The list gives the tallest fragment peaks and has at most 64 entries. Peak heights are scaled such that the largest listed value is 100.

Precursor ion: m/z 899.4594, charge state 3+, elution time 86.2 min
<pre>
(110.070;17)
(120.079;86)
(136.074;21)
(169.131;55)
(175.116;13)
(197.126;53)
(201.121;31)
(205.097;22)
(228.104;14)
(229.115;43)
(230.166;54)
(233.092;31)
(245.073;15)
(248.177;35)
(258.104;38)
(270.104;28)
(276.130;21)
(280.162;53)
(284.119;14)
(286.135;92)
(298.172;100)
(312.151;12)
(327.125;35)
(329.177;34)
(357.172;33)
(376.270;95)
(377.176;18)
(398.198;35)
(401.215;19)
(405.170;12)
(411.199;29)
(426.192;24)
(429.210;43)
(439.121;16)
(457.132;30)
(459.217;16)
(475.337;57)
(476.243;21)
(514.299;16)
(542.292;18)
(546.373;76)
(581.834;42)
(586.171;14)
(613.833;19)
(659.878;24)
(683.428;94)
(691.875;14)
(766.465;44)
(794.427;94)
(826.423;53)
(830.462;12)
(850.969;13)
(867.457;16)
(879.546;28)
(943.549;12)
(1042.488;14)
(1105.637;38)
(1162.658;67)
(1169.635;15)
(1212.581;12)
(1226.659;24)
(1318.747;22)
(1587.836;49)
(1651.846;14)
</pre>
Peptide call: VEGAFPVTMLPGDGVGPELM[Oxidation]HAVK[TMT6plex]
Probability: 0.99
PTMs: oxidation on M20 and a TMT 6/10/11-plex tag on K24; Chemical formula: C118[13C]4H195N28[15N]O35S2; Calculated monoisotopic mass: 2695.3916 Da; Mass error: -13.1 ppm; Explained intensity: 76%; Bonds covered: 13 of 23; Taxon: Mus musculus; Precursor neutral mass: 2695.356 Da; Residues whose order the peaks leave open: V1-E2, F5-L10, P11-D13, G14-V15, P17-E18
Interpreted peaks:
<pre>
(110.070;17) "H immonium"
(120.079;86) "F immonium"
(136.074;21) "n/a"
(169.131;55) "n/a"
(175.116;13) "n/a"
(197.126;53) "n/a"
(201.121;31) "a2"
(205.097;22) "n/a"
(228.104;14) "n/a"
(229.115;43) "b2"
(230.166;54) "tag ion"
(233.092;31) "n/a"
(245.073;15) "n/a"
(248.177;35) "n/a"
(258.104;38) "int. EGA"
(270.104;28) "int. PGD"
(276.130;21) "int. GAF"
(280.162;53) "int. PVT-H2O"
(284.119;14) "int. GPE"
(286.135;92) "b3"
(298.172;100) "int. PVT"
(312.151;12) "n/a"
(327.125;35) "int. PGDG"
(329.177;34) "a4"
(357.172;33) "b4"
(376.270;95) "y1"
(377.176;18) "n/a"
(398.198;35) "n/a"
(401.215;19) "n/a"
(405.170;12) "int. EGAF"
(411.199;29) "n/a"
(426.192;24) "int. PGDGV"
(429.210;43) "int. PVTM"
(439.121;16) "n/a"
(457.132;30) "n/a"
(459.217;16) "n/a"
(475.337;57) "y2"
(476.243;21) "n/a"
(514.299;16) "n/a"
(542.292;18) "int. PVTML"
(546.373;76) "y3"
(581.834;42) "y9-CH4SO++"
(586.171;14) "n/a"
(613.833;19) "y9++"
(659.878;24) "y11-CH4SO++"
(683.428;94) "y4"
(691.875;14) "y11++"
(766.465;44) "y5-CH4SO"
(794.427;94) "y14-CH4SO++"
(826.423;53) "y14++"
(830.462;12) "y5"
(850.969;13) "n/a"
(867.457;16) "n/a"
(879.546;28) "y6-CH4SO"
(943.549;12) "y6"
(1042.488;14) "n/a"
(1105.637;38) "y8-CH4SO"
(1162.658;67) "y9-CH4SO"
(1169.635;15) "y8"
(1212.581;12) "n/a"
(1226.659;24) "y9"
(1318.747;22) "y11-CH4SO"
(1587.836;49) "y14-CH4SO"
(1651.846;14) "y14"
</pre>

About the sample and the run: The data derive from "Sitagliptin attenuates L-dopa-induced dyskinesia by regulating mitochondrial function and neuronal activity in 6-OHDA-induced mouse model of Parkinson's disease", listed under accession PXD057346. Taxon: Mus musculus. Sample conditions: run type: fraction series; material: striatum; mixed conditions: vehicle + L-dopa and sitagliptin + L-dopa; fraction: fraction 01. Proteolysis was carried out with trypsin. The spectra come from Orbitrap Exploris 240, and fragmentation was by HCD.